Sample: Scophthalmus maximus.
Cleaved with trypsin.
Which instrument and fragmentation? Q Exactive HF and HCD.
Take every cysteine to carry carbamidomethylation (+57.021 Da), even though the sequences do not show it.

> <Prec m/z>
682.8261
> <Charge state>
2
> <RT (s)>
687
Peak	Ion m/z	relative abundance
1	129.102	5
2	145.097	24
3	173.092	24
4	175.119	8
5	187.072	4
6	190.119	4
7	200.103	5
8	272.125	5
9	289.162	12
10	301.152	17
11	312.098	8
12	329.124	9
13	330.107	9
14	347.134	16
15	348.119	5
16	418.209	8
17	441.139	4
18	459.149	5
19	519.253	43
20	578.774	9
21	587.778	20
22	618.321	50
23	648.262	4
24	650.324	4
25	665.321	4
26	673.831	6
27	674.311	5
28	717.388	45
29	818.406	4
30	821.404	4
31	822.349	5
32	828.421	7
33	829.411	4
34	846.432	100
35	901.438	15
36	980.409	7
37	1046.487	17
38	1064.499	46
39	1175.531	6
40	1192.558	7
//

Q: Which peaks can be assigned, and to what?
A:
ion	m/z
a2	145.097
b2	173.092
y1	175.119
internal AQ	200.103
y2	289.162
b3	301.152
internal W[Dioxidation]E-H2O	330.107
internal QW[Dioxidation]	347.134
internal W[Dioxidation]E	348.119
y3	418.209
y4	519.253
y9-H2O++	587.778
y5	618.321
b5	648.262
precursor-NH3++	674.311
y6	717.388
y7-H2O	828.421
y7-NH3	829.411
y7	846.432
y8-H2O	1046.487
y8	1064.499
y9-NH3	1175.531
y9	1192.558

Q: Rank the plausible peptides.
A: TAQW[Dioxidation]EVVTENR, probability 0.90